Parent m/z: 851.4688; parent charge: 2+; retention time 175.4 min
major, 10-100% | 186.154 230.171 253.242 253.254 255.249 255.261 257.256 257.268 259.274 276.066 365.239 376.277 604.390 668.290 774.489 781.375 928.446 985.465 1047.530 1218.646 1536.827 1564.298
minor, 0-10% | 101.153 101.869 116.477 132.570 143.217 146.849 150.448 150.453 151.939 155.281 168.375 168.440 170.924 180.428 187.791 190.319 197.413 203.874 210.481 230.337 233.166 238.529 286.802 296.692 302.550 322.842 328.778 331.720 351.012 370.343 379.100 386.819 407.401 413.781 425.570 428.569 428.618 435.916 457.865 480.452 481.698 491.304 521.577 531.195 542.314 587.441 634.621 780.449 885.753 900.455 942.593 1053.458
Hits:
- [TMT6plex]-YC[Carbamidomethyl]DLFGILDK[TMT6plex] (very strong, 99%)
Modifications: a TMT 6/10/11-plex tag on the N-terminus, carbamidomethylation on C2 and a TMT 6/10/11-plex tag on K10
Molecular formula: C73[13C]8H126N14[15N]2O21S
Monoisotopic mass: 1700.9213 Da
Precursor mass error: +1.0 ppm
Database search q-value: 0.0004
Source protein: histidine--tRNA ligase (MGAL_10B004419, A0A8B6BNN2)
Protein positions: 56-65
Neutral mass: 1700.923 Da
Interpreted peaks:
230.171,whole tag
668.290,b3+
376.277,y1+
928.446,b5+
985.465,b6+
604.390,y3+
365.239,a1+
781.375,b4+
774.489,y5+
900.455,a5+
491.304,y2+

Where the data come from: Origin (species): Mytilus galloprovincialis. The sample: material: oocytes; multiplexed conditions: seawater control, DMSO 1.5 M, ethylene glycol 1.5 M, each cryoprotectant with flash freezing or monitored slow freezing; fraction: 6. Digestion enzyme: trypsin. The instrument was LTQ Orbitrap Elite.